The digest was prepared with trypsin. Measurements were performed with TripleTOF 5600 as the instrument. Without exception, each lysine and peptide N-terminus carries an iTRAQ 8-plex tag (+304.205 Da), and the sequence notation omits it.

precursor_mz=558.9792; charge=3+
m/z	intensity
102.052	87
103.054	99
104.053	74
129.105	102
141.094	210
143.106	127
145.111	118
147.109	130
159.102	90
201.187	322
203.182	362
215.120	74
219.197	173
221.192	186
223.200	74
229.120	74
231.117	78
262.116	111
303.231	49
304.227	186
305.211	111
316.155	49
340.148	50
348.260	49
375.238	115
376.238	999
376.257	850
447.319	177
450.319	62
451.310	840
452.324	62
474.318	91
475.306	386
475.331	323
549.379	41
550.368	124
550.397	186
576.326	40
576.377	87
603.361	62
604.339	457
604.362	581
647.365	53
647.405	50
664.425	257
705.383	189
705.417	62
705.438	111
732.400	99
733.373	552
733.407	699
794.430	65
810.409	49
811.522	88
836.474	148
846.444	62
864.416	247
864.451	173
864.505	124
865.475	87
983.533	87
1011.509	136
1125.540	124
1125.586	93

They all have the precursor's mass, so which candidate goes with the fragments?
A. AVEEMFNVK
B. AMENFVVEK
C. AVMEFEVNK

AVEEMFNVK, option A. b and y ion matches: 11 for A, 2 for B and 5 for C.

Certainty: 99%
Interpreted peaks: y1 (451.310), y2 (550.397), y3 (664.425), y4 (811.522), b1 (376.257), b2 (475.306), b3 (604.362), b4 (733.407), b5 (864.451), b6 (1011.509), b7 (1125.540), y3-NH3 (647.405), b5-H2O (846.444), a1 (348.260), a2 (447.319), a3 (576.377), a4 (705.417), a6 (983.533), int(VE) (229.120), int(FN) (262.116), imm(M) (104.053), intact tag (305.211)